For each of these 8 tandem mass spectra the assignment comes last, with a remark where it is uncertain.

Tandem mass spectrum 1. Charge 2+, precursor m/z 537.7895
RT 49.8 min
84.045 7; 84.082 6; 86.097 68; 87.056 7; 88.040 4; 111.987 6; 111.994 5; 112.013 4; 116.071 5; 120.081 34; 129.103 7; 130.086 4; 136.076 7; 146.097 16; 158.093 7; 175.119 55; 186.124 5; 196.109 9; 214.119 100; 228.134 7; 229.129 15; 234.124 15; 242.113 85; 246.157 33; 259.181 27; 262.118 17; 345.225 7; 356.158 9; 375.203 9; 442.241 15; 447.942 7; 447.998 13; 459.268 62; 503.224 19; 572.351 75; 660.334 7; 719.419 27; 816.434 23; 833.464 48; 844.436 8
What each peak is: 175.119 y1 +R, 246.157 y2 +A, 345.225 y3 +V, 459.268 y4 +N, 572.351 y5 +L, 719.419 y6 +F, 833.464 y7 +N, 242.113 b3 +(+27.99)-GGV, 356.158 b4 +N, 503.224 b5 +F, 158.093 y1-NH3, 229.129 y2-NH3, 442.241 y4-NH3, 816.434 y7-NH3, 214.119 a3, 228.134 int. LN, 234.124 int. NF-CO, 262.118 int. NF, 375.203 int. NFL, 86.097 imm. L/I, 87.056 imm. N, 120.081 imm. F
Ranked matches:
* (+27.99)-GGVNFLNVAR (0.90)
Mods: formylation on the N-terminus | Calculated monoisotopic mass: 1073.5618 Da | Precursor mass error: +2.5 ppm | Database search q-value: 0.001 | Protein: Calcium-binding and coiled-coil domain-containing protein 1 (CALCOCO1, Q9P1Z2)

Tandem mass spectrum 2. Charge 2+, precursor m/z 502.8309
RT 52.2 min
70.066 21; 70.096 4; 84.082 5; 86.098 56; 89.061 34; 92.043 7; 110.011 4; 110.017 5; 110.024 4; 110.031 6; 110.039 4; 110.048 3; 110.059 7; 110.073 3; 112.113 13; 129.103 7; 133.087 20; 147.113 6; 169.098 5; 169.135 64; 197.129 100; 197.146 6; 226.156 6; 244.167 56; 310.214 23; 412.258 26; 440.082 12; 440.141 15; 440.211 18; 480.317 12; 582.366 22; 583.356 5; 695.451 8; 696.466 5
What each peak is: 147.113 y1 +K, 244.167 y2 +P, 412.258 y4 +PA, 582.366 y6 +GL, 695.451 y7 +L, 197.129 b2 +(+26.02)-LG, 310.214 b3 +L, 480.317 b5 +LG, 129.103 y1-H2O, 226.156 y2-H2O, 112.113 a1, 169.135 a2, 169.098 int. PA, 70.066 imm. P, 84.082 imm. K-NH3, 86.098 imm. L/I
Ranked matches:
* (+26.02)-LGLLGLPAPK (0.90)
Mods: an acetaldehyde adduct on the N-terminus | Calculated monoisotopic mass: 1003.6430 Da | Precursor mass error: +4.2 ppm | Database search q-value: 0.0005 | Protein: Cell division cycle 5-like protein (CDC5L, Q99459)

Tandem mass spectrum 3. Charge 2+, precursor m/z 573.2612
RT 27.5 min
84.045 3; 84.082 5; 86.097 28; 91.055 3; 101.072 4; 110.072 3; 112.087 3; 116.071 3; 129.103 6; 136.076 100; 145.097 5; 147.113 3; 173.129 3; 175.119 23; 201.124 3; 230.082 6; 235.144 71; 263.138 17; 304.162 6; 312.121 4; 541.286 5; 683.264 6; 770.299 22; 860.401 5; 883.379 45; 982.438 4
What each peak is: 175.119 y1 +R, 304.162 y2 +E, 683.264 y5 +M(+31.99)SE, 770.299 y6 +S, 883.379 y7 +L, 982.438 y8 +V, 263.138 b2 +YV, 235.144 a2, 173.129 int. LS-CO, 201.124 int. LS, 84.045 imm. E-H2O, 86.097 imm. L/I, 112.087 imm. R-NH3, 136.076 imm. Y
Ranked matches:
* YVLSM(+31.99)SEER (0.90)
Mods: dioxidation on M5 | Calculated monoisotopic mass: 1144.5070 Da | Precursor mass error: +0.7 ppm | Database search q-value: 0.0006 | Protein: Probable ATP-dependent RNA helicase DDX41 (DDX41, Q9UJV9)

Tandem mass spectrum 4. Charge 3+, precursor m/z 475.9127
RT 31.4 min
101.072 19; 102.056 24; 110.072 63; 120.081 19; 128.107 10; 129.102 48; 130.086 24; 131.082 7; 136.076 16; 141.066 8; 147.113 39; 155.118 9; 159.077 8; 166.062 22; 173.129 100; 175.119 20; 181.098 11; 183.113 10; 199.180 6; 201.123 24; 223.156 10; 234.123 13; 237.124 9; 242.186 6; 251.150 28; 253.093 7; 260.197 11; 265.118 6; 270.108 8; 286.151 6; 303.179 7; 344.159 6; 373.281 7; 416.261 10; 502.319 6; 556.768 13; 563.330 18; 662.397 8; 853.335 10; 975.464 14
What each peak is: 147.113 y1 +K, 260.197 y2 +I, 373.281 y3 +L, 502.319 y4 +E, 975.464 y8, 556.768 y9++ +H, 201.123 b2 +TV, 129.102 y1-H2O, 130.086 y1-NH3, 242.186 y2-H2O, 183.113 b2-H2O, 173.129 a2, 223.156 int. IH-CO, 251.150 int. IH, 253.093 int. HN(+0.98), 102.056 imm. E, 110.072 imm. H
Ranked matches:
* TVIHN(+0.98)DNEELIK (0.60)
* TVIHNDN(+0.98)EELIK (0.35)

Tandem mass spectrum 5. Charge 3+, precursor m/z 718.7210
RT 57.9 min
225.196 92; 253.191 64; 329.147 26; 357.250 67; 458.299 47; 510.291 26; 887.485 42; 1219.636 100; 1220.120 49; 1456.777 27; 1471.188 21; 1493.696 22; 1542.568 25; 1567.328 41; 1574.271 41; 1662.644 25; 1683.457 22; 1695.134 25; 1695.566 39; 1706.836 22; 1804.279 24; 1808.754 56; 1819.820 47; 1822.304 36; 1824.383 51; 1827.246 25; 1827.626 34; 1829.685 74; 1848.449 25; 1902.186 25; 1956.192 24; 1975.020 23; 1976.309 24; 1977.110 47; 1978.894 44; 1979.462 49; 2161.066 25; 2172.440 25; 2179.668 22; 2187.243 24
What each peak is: 357.250 y3 +PLK, 458.299 y4 +T, 887.485 y8, 253.191 b2 +(+26.02)-IL, 510.291 b4 +QE, 225.196 a2, 329.147 int. QEA
Ranked matches:
* (+26.02)-ILQEAQNLM(+15.99)ALTNVDTPLK (0.40)

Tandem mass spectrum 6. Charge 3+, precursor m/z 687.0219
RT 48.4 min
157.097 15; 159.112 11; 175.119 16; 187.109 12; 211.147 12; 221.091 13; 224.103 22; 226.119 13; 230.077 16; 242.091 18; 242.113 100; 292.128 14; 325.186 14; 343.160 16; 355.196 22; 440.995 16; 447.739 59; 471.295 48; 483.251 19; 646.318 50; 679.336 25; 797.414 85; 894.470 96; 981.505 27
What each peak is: 471.295 y4, 797.414 y7 +PDN, 894.470 y8 +P, 447.739 y8++, 981.505 y9 +S, 242.113 b2 +(+42.01)-AQ, 355.196 b3 +I, 483.251 b5 +AG, 646.318 b6 +Y, 224.103 b2-H2O, 157.097 int. GV, 159.112 int. VS-CO, 187.109 int. VS, 221.091 int. GY, 226.119 int. PQ, 230.077 int. DN, 292.128 int. AGY, 325.186 int. PQV
Ranked matches:
* (+42.01)-AQIAGYLYGVSPPDNPQVK (0.40)

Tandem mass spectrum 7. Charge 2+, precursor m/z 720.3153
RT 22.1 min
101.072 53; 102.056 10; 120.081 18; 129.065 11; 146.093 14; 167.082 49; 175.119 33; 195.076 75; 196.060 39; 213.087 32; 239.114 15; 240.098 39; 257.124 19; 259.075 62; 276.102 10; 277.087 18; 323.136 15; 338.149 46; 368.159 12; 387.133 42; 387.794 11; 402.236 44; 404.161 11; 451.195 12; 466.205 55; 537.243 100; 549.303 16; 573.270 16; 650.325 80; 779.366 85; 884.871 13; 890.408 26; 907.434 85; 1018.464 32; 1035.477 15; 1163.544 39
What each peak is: 175.119 y1 +R, 338.149 y2 +M(+31.99), 466.205 y3 +Q, 537.243 y4 +A, 650.325 y5 +L, 779.366 y6 +E, 907.434 y7 +Q, 1035.477 y8 +Q, 1163.544 y9 +Q, 277.087 b2 +EM(+15.99), 890.408 y7-NH3, 1018.464 y8-NH3, 573.270 y9-H2O++, 213.087 b2-CH4SO, 259.075 b2-H2O, 387.133 b3-H2O, 102.056 a1, 257.124 int. QQ, 276.102 int. M(+15.99)Q, 404.161 int. M(+15.99)QQ, 101.072 imm. Q
Ranked matches:
* EM(+15.99)QQQELAQM(+31.99)R (0.90)
Mods: oxidation on M2 and dioxidation on M10 | Calculated monoisotopic mass: 1438.6181 Da | Precursor mass error: -1.4 ppm | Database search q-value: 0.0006 | Protein: Transcription initiation factor TFIID subunit 4 (TAF4, O00268)

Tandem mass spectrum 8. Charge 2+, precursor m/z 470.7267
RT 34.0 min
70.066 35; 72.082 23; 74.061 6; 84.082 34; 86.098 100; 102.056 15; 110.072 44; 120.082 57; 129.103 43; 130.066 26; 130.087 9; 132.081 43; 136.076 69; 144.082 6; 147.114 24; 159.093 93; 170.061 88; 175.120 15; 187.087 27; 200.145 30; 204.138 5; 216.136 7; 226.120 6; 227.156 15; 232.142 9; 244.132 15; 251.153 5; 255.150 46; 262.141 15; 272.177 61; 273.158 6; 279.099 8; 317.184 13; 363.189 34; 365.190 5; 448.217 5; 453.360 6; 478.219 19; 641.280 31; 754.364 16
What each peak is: 147.114 y1 +K, 262.141 y2 +S(+27.99), 363.189 y3 +T, 478.219 y4 +D, 641.280 y5 +Y, 754.364 y6 +I, 129.103 y1-H2O, 130.087 y1-NH3, 244.132 y2-H2O, 272.177 a2, 279.099 int. YD, 74.061 imm. T, 84.082 imm. K-NH3, 86.098 imm. L/I, 136.076 imm. Y, 159.093 imm. W
Ranked matches:
* WIYDTS(+27.99)K (0.90)
Mods: formylation on S6 | Calculated monoisotopic mass: 939.4338 Da | Precursor mass error: +5.4 ppm | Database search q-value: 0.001

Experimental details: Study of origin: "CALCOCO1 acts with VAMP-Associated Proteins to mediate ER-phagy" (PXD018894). In terms of species, the sample is from Homo sapiens. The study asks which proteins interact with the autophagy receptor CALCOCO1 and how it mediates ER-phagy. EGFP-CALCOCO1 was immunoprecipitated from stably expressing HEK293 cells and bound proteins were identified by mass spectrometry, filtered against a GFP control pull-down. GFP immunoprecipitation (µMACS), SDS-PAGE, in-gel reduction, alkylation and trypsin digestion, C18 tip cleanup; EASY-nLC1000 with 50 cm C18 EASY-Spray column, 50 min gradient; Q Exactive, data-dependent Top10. Experimental condition: strain: Flp-In T-REx HEK293; material: cell lysate; genotype: stable expression of EGFP-CALCOCO1; treatment: bait: EGFP-CALCOCO1; extract: GFP immunoprecipitate. Proteins were cut into peptides with trypsin. Instrument: Q Exactive, HCD.